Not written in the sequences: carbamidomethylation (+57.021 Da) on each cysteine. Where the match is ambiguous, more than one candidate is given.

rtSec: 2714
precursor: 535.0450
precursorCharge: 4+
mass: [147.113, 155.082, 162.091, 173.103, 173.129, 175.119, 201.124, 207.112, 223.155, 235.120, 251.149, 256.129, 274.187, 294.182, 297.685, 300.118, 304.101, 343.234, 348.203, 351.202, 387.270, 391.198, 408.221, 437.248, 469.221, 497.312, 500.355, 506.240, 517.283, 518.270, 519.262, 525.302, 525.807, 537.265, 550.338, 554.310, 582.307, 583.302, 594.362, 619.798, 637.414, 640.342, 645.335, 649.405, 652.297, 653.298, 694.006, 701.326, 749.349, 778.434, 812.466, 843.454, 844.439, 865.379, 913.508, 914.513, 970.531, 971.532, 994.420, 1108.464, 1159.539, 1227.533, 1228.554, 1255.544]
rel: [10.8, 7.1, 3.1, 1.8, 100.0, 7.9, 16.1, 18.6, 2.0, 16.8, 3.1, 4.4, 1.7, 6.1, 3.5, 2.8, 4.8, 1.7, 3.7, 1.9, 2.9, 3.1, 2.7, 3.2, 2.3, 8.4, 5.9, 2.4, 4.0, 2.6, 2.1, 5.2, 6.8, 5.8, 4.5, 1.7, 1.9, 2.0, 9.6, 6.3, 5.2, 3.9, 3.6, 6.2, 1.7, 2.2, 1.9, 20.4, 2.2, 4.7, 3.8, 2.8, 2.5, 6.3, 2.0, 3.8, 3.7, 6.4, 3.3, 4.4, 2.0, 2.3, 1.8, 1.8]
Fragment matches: [(147.113, "y1"), (343.234, "y3"), (497.312, "y5"), (594.362, "y6"), (297.685, "y6^2"), (778.434, "y16^2"), (469.221, "b4"), (582.307, "b5"), (207.112, "a2"), (554.310, "a5")]
Match: SFPHLPGTPRPAPSTPPGPVK
Assignment confidence: 0.90
Modifications: none; Formula: C99H153N27O26; Calculated mass: 2136.1480 Da; Backbone bonds with an ion: 6 of 20; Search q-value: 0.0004; Protein match: Microtubule associated protein 7 (MAP7, A0AAF6DLK6); Residues whose order the peaks leave open: S1-H4, P6-T15, P17-G18, P19-V20

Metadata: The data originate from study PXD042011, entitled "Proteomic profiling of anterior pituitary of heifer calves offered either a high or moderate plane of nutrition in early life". Organism of origin: Bos taurus. Experimental condition: material: anterior pituitary; time: 21 weeks of age. Proteins were digested with trypsin. Recorded with HCD fragmentation (instrument: Q Exactive HF).